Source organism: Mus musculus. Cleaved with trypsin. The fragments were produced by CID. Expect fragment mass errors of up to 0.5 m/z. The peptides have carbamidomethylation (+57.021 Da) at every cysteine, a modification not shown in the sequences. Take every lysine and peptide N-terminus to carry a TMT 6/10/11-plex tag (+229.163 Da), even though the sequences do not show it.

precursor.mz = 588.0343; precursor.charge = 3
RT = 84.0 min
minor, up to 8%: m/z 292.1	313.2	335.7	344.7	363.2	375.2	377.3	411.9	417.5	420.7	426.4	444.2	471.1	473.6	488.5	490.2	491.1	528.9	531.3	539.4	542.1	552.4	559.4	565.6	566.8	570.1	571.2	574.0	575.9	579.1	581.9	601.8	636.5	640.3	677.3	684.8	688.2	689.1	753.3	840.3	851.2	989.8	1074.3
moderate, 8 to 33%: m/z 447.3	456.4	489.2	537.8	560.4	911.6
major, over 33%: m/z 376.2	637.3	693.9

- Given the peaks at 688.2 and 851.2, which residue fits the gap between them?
  The spacing comes out at 163.0. That corresponds to tyrosine (Y), residue mass 163.1.

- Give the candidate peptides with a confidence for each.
  ITPVLSAYQALK
Estimated probability: 99%

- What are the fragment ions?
  y1 (376.2) | y1 iso1 (377.3) | b7-18(2+) (447.3) | b7(2+) (456.4) | y2 (489.2) | y2 iso1 (490.2) | b8-18(2+) (528.9) | b8(2+) (537.8) | y3 (560.4) | b9(2+) (601.8) | b10(2+) (637.3) | y4 (688.2) | y4 iso1 (689.1) | b11(2+) (693.9) | b5 (753.3) | y5 (851.2) | b7 (911.6)

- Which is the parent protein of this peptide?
  Tripartite motif-containing protein 46 (Trim46, Q7TNM2), residues 260 to 271.

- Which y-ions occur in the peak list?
  y1, y2, y3, y4 and y5.

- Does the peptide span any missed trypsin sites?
  None were missed.